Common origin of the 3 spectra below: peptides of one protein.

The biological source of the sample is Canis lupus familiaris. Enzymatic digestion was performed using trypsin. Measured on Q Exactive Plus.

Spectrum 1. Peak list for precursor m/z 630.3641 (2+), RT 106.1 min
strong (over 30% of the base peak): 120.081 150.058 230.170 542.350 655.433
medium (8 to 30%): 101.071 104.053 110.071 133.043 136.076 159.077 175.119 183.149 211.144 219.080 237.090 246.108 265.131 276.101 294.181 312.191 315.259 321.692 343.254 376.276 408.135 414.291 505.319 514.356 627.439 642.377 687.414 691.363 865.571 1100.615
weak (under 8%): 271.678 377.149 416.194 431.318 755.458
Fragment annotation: 655.43 = b4; 542.35 = b3; 230.17 = intact tag; 150.06 = y1; 237.09 = y2; 414.29 = b2; 183.15 = int LP-CO; 343.25 = b1; 627.44 = a4; 294.18 = int PLT-H2O; 865.57 = b6; 211.14 = int LP; 159.08 = int TG; 101.07 = immonium Q; 219.08 = y2-H2O; 104.05 = immonium M; 276.10 = y3-H2O; 246.11 = int TGS; 514.36 = a3; 315.26 = a1; 312.19 = int PLT; 377.15 = y4-H2O
Top hit: [TMT6plex]-IAQLPLTGSM (confidence 99%)

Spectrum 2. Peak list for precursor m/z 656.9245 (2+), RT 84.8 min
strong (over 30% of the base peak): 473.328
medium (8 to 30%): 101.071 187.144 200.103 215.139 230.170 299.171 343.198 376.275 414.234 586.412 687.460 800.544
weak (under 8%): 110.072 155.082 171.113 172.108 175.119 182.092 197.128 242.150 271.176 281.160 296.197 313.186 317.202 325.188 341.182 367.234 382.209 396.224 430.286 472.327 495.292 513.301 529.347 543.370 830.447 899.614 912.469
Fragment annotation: 473.33 = y2; 187.14 = a2; 230.17 = intact tag; 343.20 = b3; 414.23 = b4; 376.28 = y1; 200.10 = int QA; 101.07 = immonium Q; 800.54 = y5; 687.46 = y4; 215.14 = b2; 299.17 = int QAV; 586.41 = y3; 172.11 = int QA-CO; 495.29 = b5-H2O; 396.22 = b4-H2O; 242.15 = int IQ; 899.61 = y6; 513.30 = b5; 197.13 = b2-H2O; 171.11 = int AV; 313.19 = int IQA; 325.19 = b3-H2O
Top hit: TIQAVLTIPK[TMT6plex] (confidence 99%)

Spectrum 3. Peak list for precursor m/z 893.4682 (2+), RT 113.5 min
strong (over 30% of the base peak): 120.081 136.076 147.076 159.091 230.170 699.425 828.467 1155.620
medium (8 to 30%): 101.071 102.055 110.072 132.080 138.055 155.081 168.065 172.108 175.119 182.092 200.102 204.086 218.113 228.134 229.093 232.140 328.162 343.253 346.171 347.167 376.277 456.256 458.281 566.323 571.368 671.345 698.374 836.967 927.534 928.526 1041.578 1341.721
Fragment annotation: 159.09 = immonium W; 828.47 = b5; 147.08 = y1; 230.17 = intact tag; 1155.62 = b8; 699.43 = b4; 458.28 = b2; 927.53 = b6; 328.16 = y3-H2O; 218.11 = y2; 1041.58 = b7; 101.07 = immonium Q; 102.06 = immonium E; 228.13 = int VQ; 571.37 = b3; 200.10 = y2-H2O; 343.25 = b1; 229.09 = int NN; 346.17 = y3
Top hit: [TMT6plex]-LDLQEVNNWVQAQ (confidence 99%)

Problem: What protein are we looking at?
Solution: Serpin family F member 1 (SERPINF1, A0A8C0PWC9).

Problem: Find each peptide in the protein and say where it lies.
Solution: LDLQEVNNWVQAQ (175-187), IAQLPLTGSM (263-272), TIQAVLTIPK (307-316).

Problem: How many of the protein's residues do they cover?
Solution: 33 of the 418 residues, or 8%.